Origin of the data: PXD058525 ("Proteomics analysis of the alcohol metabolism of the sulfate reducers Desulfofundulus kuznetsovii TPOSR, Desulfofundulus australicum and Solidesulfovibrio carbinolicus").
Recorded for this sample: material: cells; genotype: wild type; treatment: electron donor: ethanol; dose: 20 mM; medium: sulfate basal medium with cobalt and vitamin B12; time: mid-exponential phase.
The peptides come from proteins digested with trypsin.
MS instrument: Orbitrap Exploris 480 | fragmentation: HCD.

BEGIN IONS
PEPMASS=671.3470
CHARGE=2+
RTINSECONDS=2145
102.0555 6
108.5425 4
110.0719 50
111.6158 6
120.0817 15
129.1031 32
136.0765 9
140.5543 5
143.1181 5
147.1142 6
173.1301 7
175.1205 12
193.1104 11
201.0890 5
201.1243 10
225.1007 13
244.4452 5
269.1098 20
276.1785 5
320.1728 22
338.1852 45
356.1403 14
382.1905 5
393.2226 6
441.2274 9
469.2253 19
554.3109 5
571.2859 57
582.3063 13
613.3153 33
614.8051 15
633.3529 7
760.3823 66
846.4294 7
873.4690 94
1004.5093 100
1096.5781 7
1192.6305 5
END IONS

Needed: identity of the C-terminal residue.
That is arginine (R).

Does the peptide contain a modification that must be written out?
No, there is none to report.

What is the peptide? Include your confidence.
  LSHMLFGFFSR 0.99

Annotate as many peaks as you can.
ion	m/z
y_8+	1004.5093
y_7+	873.4690
y_6+	760.3823
y_9++	571.2859
imm(H)	110.0719
b_3+	338.1852
y_5+	613.3153
b_3-H2O+	320.1728
int(HM)	269.1098
b_4+	469.2253
imm(F)	120.0817
y_10++	614.8051
int(SHM)	356.1403
int(SH)	225.1007
b_5+	582.3063
y_1+	175.1205
b_2+	201.1243
a_4+	441.2274
a_2+	173.1301
int(HML)	382.1905

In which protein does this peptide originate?
Nitrate reductase (C3Y92_01875, A0A4P6HHU4, Solidesulfovibrio carbinolicus), residues 193 to 203.